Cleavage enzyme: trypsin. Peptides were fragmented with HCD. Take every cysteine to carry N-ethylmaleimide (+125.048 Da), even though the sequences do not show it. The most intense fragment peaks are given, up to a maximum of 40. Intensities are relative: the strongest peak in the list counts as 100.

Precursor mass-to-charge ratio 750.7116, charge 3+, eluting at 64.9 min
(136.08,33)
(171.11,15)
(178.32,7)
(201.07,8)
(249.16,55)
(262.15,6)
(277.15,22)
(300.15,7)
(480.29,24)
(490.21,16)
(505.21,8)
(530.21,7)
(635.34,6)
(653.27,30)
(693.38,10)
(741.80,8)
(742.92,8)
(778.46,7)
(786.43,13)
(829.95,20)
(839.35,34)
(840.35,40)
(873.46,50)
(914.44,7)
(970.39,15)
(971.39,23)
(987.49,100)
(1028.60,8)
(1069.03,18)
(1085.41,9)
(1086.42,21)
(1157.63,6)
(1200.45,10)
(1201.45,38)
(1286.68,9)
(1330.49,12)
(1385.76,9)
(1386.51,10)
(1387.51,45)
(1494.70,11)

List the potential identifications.
1. LYCSSSVVEEHLNALPHVK [almost certain, 99%]

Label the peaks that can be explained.
987.49 is y17(2+); 249.16 is a2; 873.46 is y16(2+); 136.08 is imm(Y); 480.29 is y4; 277.15 is b2; 829.95 is y15(2+); 1069.03 is y18(2+); 786.43 is y14(2+); 693.38 is y12(2+); 1385.76 is y12; 1286.68 is y11; 1028.60 is y9; 505.21 is b3; 742.92 is y13(2+); 778.46 is y7; 635.34 is y11-17(2+)
Probably co-isolated: LGEDDMWYCSR, 2+, precursor 750.30. Ions: 171.11 is b2; 262.15 is y2; 300.15 is b3; 490.21 is y3; 530.21 is b5; 653.27 is y4; 839.35 is y5; 970.39 is y6; 1085.41 is y7; 1200.45 is y8; 1386.51 is y10